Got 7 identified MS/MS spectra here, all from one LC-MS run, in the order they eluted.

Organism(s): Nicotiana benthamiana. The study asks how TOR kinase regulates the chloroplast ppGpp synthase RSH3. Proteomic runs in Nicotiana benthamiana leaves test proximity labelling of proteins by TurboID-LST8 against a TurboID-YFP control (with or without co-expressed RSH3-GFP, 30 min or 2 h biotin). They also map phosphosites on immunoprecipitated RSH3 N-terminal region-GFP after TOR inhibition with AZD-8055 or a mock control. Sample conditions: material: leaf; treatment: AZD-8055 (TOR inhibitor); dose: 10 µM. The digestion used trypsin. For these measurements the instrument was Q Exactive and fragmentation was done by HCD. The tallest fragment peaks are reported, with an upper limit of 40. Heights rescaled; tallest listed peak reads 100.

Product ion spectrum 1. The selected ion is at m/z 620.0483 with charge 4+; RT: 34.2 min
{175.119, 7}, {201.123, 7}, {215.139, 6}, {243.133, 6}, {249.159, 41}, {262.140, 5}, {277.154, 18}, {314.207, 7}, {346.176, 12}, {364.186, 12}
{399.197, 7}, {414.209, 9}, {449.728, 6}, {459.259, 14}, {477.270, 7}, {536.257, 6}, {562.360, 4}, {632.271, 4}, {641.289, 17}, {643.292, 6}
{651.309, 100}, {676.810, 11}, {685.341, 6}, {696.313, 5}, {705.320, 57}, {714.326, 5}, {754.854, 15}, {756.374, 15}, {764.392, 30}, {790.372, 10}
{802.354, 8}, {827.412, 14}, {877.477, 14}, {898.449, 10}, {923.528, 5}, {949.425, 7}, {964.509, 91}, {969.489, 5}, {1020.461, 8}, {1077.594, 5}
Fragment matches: a2 at 215.139; b2 at 243.133; y2 at 262.140; y3 at 399.197; y4 at 536.257; y11 2+ at 641.289; y12 2+ at 676.810; b6 at 685.341; y13-H2O 2+ at 696.313; y13 2+ at 705.320; y14 2+ at 754.854; b7 at 756.374; y15 2+ at 790.372; y6 at 802.354; b8 at 827.412; b9 at 898.449; y7 at 949.425; b10 at 969.489; y8 at 1020.461
Peptide matches:
* IEEEIAAAAAVGAGGFAFHEHHDK (prob. 90%)
Molecular formula: C110H161N31O35; Theoretical neutral mass: 2476.1771 Da; Precursor neutral mass: 2476.164 Da

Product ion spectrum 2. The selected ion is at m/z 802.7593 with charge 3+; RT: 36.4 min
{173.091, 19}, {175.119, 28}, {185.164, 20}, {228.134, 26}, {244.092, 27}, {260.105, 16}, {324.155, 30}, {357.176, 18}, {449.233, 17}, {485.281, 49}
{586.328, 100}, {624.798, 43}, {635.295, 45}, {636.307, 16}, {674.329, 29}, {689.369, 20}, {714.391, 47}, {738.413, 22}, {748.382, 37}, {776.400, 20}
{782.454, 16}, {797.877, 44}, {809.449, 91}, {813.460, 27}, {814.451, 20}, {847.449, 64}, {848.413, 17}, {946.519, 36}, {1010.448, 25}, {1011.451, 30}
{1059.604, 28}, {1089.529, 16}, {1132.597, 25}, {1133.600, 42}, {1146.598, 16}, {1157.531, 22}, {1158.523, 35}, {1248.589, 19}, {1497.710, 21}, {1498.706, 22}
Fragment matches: b2 at 244.092; b3 at 357.176; y5 at 449.233; b11 2+ at 624.798; y7 at 635.295; b12 2+ at 674.329; y8 at 748.382; y9 at 847.449; y10 at 946.519; y11 at 1059.604; y22 2+ at 1146.598; b11 at 1248.589
Peptide matches:
* NELVQAVHDNQVLVVIGETGSGK (prob. 90%)
Molecular formula: C103H172N30O36; Theoretical neutral mass: 2405.2551 Da; Precursor neutral mass: 2405.256 Da

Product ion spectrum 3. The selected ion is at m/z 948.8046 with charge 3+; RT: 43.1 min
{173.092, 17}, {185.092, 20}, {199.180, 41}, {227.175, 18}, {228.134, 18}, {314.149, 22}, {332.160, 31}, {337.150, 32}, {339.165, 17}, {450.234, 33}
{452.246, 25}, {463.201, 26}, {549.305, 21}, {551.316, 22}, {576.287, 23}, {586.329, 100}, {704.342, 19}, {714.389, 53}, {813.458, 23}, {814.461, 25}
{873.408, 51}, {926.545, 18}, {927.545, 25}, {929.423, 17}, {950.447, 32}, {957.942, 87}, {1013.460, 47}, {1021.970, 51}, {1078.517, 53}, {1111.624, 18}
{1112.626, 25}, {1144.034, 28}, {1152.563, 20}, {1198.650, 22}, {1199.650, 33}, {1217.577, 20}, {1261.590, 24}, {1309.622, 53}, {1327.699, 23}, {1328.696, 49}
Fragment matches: a2 at 199.180; b2 at 227.175; internal-PSF-H2O at 314.149; internal-PSF at 332.160; internal-PSFM at 463.201; internal-PSFML at 576.287; internal-PSFMLQ at 704.342; y25 3+ at 873.408; y18 2+ at 929.423; y19 2+ at 957.942; y20-NH3 2+ at 1013.460; y20 2+ at 1021.970; y21 2+ at 1078.517; y22 2+ at 1144.034; y11 at 1152.563; y23 2+ at 1217.577; y25 2+ at 1309.622
Peptide matches:
* IIPSFMLQGGDFTLGDGRGGESIYGEK (prob. 90%)
Molecular formula: C126H194N32O41S; Theoretical neutral mass: 2843.3800 Da; Precursor neutral mass: 2843.392 Da

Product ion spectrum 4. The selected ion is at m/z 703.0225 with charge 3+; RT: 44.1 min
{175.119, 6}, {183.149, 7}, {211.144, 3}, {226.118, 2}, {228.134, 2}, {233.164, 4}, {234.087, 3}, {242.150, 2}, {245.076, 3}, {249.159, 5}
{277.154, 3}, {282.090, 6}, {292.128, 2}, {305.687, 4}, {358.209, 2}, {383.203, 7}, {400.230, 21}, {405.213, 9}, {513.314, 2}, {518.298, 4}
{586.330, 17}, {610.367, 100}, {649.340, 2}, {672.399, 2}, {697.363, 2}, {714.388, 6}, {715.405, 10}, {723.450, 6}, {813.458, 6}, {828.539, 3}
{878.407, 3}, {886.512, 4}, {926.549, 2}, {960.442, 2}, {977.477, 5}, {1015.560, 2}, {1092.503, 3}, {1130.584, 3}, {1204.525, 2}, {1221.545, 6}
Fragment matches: y1 at 175.119; internal-IP-CO at 183.149; internal-IP at 211.144; internal-PQ at 226.118; internal-QL at 242.150; internal-DE at 245.076; a2 at 249.159; b2 at 277.154; internal-YQ at 292.128; y5 2+ at 305.687; y3-NH3 at 383.203; y3 at 400.230; b3 at 405.213; y4 at 513.314; b4 at 518.298; y5 at 610.367; b5 at 649.340; y6 at 723.450; b7 at 878.407; y7 at 886.512; b8-NH3 at 960.442; b8 at 977.477; y8 at 1015.560; b9 at 1092.503; y9 at 1130.584; b10-NH3 at 1204.525; b10 at 1221.545
Peptide matches:
* IYQLMDNVDEYIPIPQR (prob. 99%)
Molecular formula: C95H147N23O29S; Theoretical neutral mass: 2106.0456 Da; Precursor neutral mass: 2106.046 Da

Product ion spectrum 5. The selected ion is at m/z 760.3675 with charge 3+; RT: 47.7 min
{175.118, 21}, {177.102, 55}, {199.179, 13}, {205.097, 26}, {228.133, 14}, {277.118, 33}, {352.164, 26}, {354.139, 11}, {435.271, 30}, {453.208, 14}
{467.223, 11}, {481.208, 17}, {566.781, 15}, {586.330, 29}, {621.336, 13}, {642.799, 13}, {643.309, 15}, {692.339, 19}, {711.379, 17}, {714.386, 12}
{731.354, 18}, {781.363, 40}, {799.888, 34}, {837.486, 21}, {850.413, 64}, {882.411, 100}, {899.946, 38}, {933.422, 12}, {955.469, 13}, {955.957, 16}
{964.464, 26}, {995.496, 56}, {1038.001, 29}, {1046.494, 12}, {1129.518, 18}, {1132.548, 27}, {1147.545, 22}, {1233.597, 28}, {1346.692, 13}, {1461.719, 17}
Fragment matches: y1 at 175.118; a2 at 177.102; b2 at 205.097; internal-FE at 277.118; b3 at 352.164; internal-THD at 354.139; y3 at 435.271; internal-VTHD at 453.208; internal-EVTH at 467.223; b4 at 481.208; y9 2+ at 566.781; y5 at 621.336; b11 2+ at 642.799; y16 3+ at 643.309; y17 3+ at 692.339; y12 2+ at 731.354; y6 at 781.363; y13 2+ at 799.888; y14 2+ at 850.413; y7 at 882.411; y15 2+ at 899.946; y16-H2O 2+ at 955.469; y16-NH3 2+ at 955.957; y16 2+ at 964.464; y8 at 995.496; y17 2+ at 1038.001; b9 at 1046.494; b10-H2O at 1129.518; y9 at 1132.548; b10 at 1147.545; y10 at 1233.597; y11 at 1346.692; y12 at 1461.719
Peptide matches:
* GFFEVTHDITHLTC[Carbamidomethyl]ADFLR (prob. 99%)
Molecular formula: C103H151N27O30S; Theoretical neutral mass: 2278.0841 Da; Precursor neutral mass: 2278.081 Da

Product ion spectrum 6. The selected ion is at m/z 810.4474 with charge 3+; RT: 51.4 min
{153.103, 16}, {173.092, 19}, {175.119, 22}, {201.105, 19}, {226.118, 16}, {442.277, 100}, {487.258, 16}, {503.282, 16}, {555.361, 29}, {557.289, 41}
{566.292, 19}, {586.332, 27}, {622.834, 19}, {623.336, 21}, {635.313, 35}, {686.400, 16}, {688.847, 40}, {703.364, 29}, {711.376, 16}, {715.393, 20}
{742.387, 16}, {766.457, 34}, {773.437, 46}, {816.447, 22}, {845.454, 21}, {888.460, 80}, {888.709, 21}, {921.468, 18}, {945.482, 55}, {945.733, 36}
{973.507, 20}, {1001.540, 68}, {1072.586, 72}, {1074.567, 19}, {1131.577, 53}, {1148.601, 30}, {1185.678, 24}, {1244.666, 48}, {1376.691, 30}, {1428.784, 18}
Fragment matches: y1 at 175.119; y4 at 442.277; b8 2+ at 487.258; y5 at 555.361; b10-H2O 2+ at 557.289; b10 2+ at 566.292; b11 2+ at 622.834; b11 2+ isotope at 623.336; b5 at 635.313; y6 at 686.400; y7 at 773.437; b7 at 845.454; y8 at 888.460; b8 at 973.507; y9 at 1001.540; y10 at 1072.586; b9 at 1074.567; b10 at 1131.577; y11 at 1185.678; b11 at 1244.666; b13 at 1428.784
Peptide matches:
* RSVYEPLQTGLIAIDSMIPIGR (prob. 99%)
Molecular formula: C108H181N29O32S; Theoretical neutral mass: 2428.3148 Da; Precursor neutral mass: 2428.320 Da

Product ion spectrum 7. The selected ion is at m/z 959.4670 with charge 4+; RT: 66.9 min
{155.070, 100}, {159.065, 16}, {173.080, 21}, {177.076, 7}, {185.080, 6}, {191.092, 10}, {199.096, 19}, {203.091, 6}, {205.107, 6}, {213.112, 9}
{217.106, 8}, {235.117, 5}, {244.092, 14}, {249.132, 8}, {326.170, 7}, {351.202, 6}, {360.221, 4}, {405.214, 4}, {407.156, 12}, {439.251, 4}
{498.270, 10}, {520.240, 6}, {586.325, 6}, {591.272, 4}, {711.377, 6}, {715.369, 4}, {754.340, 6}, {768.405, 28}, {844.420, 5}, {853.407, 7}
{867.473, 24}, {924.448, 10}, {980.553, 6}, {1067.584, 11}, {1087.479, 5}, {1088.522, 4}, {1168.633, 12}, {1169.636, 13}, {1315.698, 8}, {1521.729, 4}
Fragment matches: b2 at 244.092; internal-PLD at 326.170; y3 at 351.202; internal-QYI at 405.214; b3 at 407.156; internal-PLDL at 439.251; y4 at 498.270; b4 at 520.240; internal-PLDLF at 586.325; b5 at 591.272; y6 at 711.377; y13-NH3 2+ at 715.369; b6 at 754.340; y7 at 768.405; b7 at 853.407; y8 at 867.473; b8 at 924.448; y9 at 980.553; y10 at 1067.584; y11 at 1168.633; y11 isotope at 1169.636; y12 at 1315.698
Peptide matches:
* DQYIAYVAYPLDLFEEGSVTNMFTSIVGNVFGFK (prob. 90%)
Molecular formula: C180H260N38O53S; Theoretical neutral mass: 3833.8539 Da; Precursor neutral mass: 3833.839 Da